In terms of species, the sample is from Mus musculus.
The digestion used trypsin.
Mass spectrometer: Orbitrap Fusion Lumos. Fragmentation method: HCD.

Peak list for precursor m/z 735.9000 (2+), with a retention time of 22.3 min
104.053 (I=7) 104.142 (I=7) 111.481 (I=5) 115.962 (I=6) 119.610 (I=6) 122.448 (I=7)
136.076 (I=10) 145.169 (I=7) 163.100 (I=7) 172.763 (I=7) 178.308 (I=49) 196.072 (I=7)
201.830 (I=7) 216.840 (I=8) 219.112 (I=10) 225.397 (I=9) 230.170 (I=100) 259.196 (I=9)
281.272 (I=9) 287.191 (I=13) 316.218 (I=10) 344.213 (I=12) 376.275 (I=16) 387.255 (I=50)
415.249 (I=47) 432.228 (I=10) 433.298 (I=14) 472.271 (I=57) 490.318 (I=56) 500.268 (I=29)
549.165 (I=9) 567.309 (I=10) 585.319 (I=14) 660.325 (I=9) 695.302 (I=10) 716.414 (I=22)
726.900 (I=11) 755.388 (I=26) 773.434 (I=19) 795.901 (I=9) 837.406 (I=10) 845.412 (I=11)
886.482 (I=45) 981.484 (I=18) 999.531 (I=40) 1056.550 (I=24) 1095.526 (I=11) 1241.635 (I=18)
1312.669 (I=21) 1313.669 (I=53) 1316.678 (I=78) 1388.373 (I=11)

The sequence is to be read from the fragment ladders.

In neutral form, the 2+ precursor at m/z 735.9000 has a mass of 1469.785 Da.

For the y series, read from the C-terminus and start from water plus a proton (19.018):
y1 376.275: +357.257 = K(+229.16)
y2 433.298: +57.023 = G
y3 490.318: +57.020 = G
y5 716.414: +226.096 = possibly E + P
y6 773.434: +57.020 = G
y7 886.482: +113.048 = P(+15.99)
y8 999.531: +113.049 = P(+15.99)
y9 1056.550: +57.019 = G
Mass difference, last y ion to MH+: 414.24 = possibly A + N, or G + Q, after taking off the terminal +229.16

Starting from a proton (1.007), the b series reads from the N-terminus:
b1 287.191: +286.184 = G with the terminal +229.16
b2 344.213: +57.022 = G
b3 415.249: +71.036 = A
b4 472.271: +57.022 = G
b5 585.319: +113.048 = P(+15.99)
b 755.388: +170.069 = a gap of unknown composition
b 981.484: +226.096 = possibly E + P
b 1095.526: +114.042 = possibly N, or G + G
From the last b ion to the whole peptide (MH+, less water): 357.26 = K(+229.16)

Partial sequence: [+229.1629]-GGAGP[+15.9949]P[+15.9949]G[226.096]GGK[+229.1629].

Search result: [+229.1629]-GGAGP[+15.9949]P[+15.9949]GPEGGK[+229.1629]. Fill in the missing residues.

PE accounts for the 226.096 gap (calc. 226.095).
The peptide's calculated mass is 1469.788 Da.

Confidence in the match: 90%
Fragment assignments: 230.170 = tag ion, 472.271 = b4, 490.318 = y3, 387.255 = a3, 415.249 = b3, 886.482 = y7, 999.531 = y8, 500.268 = y8²⁺, 755.388 = b7, 1056.550 = y9, 716.414 = y5, 773.434 = y6, 981.484 = b9, 376.275 = y1, 433.298 = y2, 585.319 = b5, 287.191 = b1, 344.213 = b2, 726.900 = parent-H2O²⁺, 1095.526 = b11, 316.218 = a2, 567.309 = b5-H2O, 259.196 = a1